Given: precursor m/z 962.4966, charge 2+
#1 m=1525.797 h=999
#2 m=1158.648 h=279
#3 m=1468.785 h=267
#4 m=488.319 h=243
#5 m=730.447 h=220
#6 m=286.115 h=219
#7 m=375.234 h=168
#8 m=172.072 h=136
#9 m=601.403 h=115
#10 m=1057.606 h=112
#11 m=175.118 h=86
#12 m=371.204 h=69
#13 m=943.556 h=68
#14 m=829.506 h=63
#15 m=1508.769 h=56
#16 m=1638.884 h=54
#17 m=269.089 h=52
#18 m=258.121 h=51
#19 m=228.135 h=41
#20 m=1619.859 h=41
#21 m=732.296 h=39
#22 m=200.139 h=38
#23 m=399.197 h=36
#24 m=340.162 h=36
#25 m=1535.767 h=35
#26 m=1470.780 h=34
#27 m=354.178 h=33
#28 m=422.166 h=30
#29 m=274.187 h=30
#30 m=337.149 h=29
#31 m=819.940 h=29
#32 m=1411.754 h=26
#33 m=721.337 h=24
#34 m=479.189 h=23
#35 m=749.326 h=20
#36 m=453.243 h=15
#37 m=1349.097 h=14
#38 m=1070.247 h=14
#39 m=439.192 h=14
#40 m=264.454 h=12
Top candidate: GNNLGGD(-18.01)GVTNNVEILTVR (prob. 85%)
Elemental formula: C80H134N26O29
Error: -1.2 ppm
Share of listed intensity explained: 90%
Backbone bonds with an ion: 15 of 18
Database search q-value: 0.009
Protein: Subtilase family protein (SAMN05444388_101751, A0A1M5H8U8)
Position in protein: 303-321
Taxon: Flavobacterium johnsoniae
Precursor neutral mass: 1922.979 Da
Fragment annotation: {"172.072": "b2+", "175.118": "y1+", "200.139": "int NL-CO", "228.135": "int NL", "258.121": "a3+", "269.089": "b3-NH3+", "274.187": "y2+", "286.115": "b3+", "371.204": "a4+", "375.234": "y3+", "399.197": "b4+", "439.192": "b5-NH3+", "488.319": "y4+", "601.403": "y5+", "730.447": "y6+", "749.326": "b9-NH3+", "819.940": "y16++", "829.506": "y7+", "943.556": "y8+", "1057.606": "y9+", "1158.648": "y10+", "1411.754": "y13+", "1468.785": "y14+", "1508.769": "y15-NH3+", "1525.797": "y15+", "1638.884": "y16+"}

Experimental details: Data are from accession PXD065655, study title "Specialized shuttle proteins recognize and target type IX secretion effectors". The sample was prepared from Flavobacterium johnsoniae. Conditions of this sample: strain: CJ1827 (streptomycin-resistant derivative of ATCC 17061); material: cell lysate; medium: Casitone Yeast Extract (CYE); extract: anti-GFP co-immunoprecipitation after DSSO cross-linking. The protease here was trypsin. Recorded on Q Exactive Plus. Fragment m/z values are singly charged equivalents where a charge could be assigned, and as recorded otherwise.